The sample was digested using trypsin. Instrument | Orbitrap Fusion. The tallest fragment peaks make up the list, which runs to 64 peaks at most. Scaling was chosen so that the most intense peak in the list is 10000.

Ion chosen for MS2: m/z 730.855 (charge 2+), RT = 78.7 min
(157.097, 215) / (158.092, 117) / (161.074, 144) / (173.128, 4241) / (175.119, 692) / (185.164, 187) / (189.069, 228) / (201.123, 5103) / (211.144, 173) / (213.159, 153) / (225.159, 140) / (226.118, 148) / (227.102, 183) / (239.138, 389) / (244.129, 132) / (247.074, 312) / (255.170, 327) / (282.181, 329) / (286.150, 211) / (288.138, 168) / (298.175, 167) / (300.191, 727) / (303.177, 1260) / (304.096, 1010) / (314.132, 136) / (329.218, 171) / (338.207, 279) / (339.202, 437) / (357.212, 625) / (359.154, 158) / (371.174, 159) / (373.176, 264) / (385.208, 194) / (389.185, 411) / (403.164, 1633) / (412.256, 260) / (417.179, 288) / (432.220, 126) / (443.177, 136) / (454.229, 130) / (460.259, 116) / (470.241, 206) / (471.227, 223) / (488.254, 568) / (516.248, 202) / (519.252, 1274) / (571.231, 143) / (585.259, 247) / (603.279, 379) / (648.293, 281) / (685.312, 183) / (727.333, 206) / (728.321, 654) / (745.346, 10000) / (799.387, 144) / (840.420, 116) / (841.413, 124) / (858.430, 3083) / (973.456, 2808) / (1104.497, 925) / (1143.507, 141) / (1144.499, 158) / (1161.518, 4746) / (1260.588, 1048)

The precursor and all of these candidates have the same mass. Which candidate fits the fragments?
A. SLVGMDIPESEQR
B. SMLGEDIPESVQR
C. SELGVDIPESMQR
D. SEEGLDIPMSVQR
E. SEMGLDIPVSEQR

A, namely SLVGMDIPESEQR. Counting the matched b and y ions gives 17 for A, 3 for B, 2 for C, 2 for D and 4 for E.

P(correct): 0.99
Fragment ions:
y6	745.346
b2	201.123
y10	1161.518
a2	173.128
y7	858.430
y8	973.456
internal-VGMD	403.164
y4	519.252
y2	303.177
y11	1260.588
internal-GMD	304.096
y9	1104.497
b3	300.191
y1	175.119
y6-NH3	728.321
b4	357.212
b5	488.254
b4-H2O	339.202
b6	603.279
b3-H2O	282.181
internal-MD	247.074
internal-GMDI	417.179
y5	648.293
y6 2+	373.176
internal-GM	189.069
internal-VG	157.097
y2-NH3	286.150
y6-H2O	727.333
b5-H2O	470.241
internal-LV-CO	185.164
internal-PE	227.102
internal-IP	211.144
a4	329.218
internal-VGM	288.138
y10-NH3	1144.499
internal-LV	213.159
internal-GM-CO	161.074
internal-PESEQ	571.231
y10-H2O	1143.507
internal-PESE	443.177
internal-PES	314.132
y3	432.220
y1-NH3	158.092
y7-H2O	840.420
a5	460.259